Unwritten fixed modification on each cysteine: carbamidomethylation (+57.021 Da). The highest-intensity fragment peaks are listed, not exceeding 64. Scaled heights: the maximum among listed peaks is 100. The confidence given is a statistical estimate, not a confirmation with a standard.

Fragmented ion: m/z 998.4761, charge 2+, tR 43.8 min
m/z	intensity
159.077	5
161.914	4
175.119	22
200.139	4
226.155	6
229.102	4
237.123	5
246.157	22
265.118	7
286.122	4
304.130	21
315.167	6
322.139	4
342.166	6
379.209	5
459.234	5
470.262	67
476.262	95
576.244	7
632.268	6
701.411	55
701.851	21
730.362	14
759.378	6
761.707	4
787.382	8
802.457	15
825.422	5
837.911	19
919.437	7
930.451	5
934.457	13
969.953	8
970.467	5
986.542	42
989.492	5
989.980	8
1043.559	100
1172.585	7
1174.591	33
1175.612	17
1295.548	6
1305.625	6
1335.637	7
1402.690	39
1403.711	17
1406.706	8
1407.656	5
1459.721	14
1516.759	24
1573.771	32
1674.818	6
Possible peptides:
#1 GTYTGGGPMMGPSTPKPGFR: 0.99
Explained intensity: 75%
Backbone bonds with an ion: 16 of 19
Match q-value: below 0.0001
Organism: Myxococcus xanthus
Observed mass: 1994.938 Da
Residues whose order the peaks leave open: P12-S13, P15-K16, G18-F19
Explained peaks: 1043.559 is y10, 476.262 is y4, 701.411 is y6, 986.542 is y9, 1402.690 is y13, 1174.591 is y11, 1573.771 is y16, 1516.759 is y15, 175.119 is y1, 701.851 is y13^2, 304.130 is b3-H2O, 837.911 is y17^2, 802.457 is y7, 1459.721 is y14, 730.362 is y14^2, 787.382 is y16^2, 989.980 is p-NH3^2, 969.953 is y19^2, 576.244 is b7-H2O, 919.437 is y18^2, 265.118 is internal TY, 226.155 is internal PK, 1674.818 is y17, 1305.625 is y12, 1295.548 is b14, 237.123 is internal TY-CO, 459.234 is y4-NH3, 379.209 is y3, 159.077 is b2, 229.102 is internal PM, 322.139 is b3, 286.122 is internal GPM
Looks chimeric with: AKDLYAYELSSSAQPPEK (2+, m/z 998.99): 200.139 is b2, 315.167 is b3, 470.262 is y4, 930.451 is y9, 1172.585 is y11, 1335.637 is y12

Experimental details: The sample was sourced from Myxococcus xanthus DK 1622. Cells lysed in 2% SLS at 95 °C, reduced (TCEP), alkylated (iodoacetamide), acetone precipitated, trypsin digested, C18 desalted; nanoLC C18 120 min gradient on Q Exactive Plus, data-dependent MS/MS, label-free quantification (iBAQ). Conditions of this sample: strain: DK1622 derivative. Protease: trypsin.